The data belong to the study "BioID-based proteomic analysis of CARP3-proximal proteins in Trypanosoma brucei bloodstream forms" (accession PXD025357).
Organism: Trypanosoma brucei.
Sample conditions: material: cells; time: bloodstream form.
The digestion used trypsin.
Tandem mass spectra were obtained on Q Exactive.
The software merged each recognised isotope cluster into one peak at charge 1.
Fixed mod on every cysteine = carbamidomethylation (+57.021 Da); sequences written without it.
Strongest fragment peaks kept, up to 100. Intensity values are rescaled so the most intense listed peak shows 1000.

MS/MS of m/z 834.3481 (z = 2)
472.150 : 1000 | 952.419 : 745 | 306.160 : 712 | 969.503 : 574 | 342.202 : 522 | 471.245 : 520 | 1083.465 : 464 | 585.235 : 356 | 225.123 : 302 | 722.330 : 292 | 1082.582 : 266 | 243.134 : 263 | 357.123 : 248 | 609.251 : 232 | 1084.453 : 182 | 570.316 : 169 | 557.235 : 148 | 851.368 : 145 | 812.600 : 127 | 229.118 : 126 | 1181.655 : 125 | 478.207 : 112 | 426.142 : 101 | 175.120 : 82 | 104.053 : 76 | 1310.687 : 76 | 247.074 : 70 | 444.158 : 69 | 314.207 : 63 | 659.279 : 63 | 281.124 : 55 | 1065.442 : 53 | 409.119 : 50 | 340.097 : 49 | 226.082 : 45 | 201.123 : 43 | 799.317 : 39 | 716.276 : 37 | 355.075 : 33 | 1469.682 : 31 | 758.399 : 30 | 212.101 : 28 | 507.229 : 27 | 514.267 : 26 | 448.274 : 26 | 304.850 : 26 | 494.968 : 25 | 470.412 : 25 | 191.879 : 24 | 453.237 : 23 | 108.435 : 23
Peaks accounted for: 175.120 y1, 306.160 y2, 478.207 y4, 609.251 y5, 722.330 y6, 851.368 y7, 952.419 y8, 1083.465 y9, 226.082 b2, 357.123 b3, 472.150 b4, 585.235 b5, 716.276 b6, 1065.442 y9-H2O, 340.097 b3-NH3, 799.317 b7-H2O, 444.158 a4, 557.235 a5, 201.123 int DL-CO, 225.123 int EL-H2O, 229.118 int DL, 243.134 int EL, 247.074 int MD, 104.053 immonium M
Likeliest peptide: [-17.0265]-QNMDLMTELMGDMR (high)
Mass error: -0.4 ppm; Explained intensity: 64%; Protein's organism: Trypanosoma brucei; Measured neutral mass: 1666.682 Da; Residues whose order the peaks leave open: Q1-N2, G11-D12